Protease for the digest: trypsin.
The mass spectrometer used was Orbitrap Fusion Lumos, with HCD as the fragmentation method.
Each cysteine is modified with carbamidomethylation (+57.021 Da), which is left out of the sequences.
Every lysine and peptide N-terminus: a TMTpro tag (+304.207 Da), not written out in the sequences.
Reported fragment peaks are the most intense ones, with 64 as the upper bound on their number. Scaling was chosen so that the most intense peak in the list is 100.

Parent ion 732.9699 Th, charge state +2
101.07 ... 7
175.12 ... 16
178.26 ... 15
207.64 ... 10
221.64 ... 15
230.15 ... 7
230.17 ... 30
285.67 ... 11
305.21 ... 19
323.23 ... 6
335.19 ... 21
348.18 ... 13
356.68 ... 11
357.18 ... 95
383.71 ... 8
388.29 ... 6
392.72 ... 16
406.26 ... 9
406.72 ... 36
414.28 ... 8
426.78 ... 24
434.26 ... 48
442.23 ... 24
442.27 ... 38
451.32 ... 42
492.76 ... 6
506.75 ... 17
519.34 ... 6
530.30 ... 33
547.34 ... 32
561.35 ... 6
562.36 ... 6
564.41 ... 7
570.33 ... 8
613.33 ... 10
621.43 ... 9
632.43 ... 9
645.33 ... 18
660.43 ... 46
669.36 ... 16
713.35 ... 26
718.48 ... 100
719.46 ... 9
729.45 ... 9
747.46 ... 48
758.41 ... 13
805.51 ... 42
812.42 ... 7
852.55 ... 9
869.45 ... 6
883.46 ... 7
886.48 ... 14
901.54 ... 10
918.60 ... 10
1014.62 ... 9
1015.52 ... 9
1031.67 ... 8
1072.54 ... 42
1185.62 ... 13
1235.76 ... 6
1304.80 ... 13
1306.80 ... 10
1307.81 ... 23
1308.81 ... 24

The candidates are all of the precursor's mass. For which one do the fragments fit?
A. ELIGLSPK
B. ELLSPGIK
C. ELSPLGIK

B (ELLSPGIK).

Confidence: almost certain
Ions assigned: whole tag at 305.21 | a1+ at 406.26 | b1+ at 434.26 | y1+ at 451.32 | a2+ at 519.34 | b2+ at 547.34 | y2+ at 564.41 | y3+ at 621.43 | a3+ at 632.43 | b3+ at 660.43 | y4+ at 718.48 | a4+ at 719.46 | b4-H2O+ at 729.45 | b4+ at 747.46 | y5+ at 805.51 | b6+ at 901.54 | y6+ at 918.60 | b7+ at 1014.62 | y7+ at 1031.67